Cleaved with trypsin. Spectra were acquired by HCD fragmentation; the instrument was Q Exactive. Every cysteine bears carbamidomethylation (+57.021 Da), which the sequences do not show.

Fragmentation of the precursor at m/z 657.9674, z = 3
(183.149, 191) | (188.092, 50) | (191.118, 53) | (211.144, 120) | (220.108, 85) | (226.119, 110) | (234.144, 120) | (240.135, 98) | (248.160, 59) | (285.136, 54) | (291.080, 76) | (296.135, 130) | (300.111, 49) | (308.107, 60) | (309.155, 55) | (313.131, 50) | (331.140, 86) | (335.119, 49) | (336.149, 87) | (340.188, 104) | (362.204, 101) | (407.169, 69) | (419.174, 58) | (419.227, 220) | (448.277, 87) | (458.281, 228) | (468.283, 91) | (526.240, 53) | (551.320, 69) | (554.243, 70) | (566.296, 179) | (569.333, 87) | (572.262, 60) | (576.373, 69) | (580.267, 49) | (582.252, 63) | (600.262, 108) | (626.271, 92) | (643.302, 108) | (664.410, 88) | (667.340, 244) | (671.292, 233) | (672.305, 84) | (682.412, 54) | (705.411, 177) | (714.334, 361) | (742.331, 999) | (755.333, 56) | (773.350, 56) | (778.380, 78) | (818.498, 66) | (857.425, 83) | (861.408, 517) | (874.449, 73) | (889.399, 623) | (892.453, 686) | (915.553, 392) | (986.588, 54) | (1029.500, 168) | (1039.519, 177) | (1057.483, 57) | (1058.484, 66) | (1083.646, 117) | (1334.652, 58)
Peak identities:
  248.160 y2
  296.135 int GTH
  362.204 y4
  419.227 y5
  566.296 y6
  667.340 y7
  778.380 y8-NH3
  874.449 y9-H2O
  892.453 y9
  1039.519 y10
  1334.652 y13
Match: YCWQGTHFPQTFGGGTK (99%)
Theoretical neutral mass: 1970.8734 Da; Error: +3.5 ppm; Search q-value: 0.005; Measured neutral mass: 1970.880 Da; Order not shown by the fragments: Y1-Q4, G5-H7, P9-Q10, T16-K17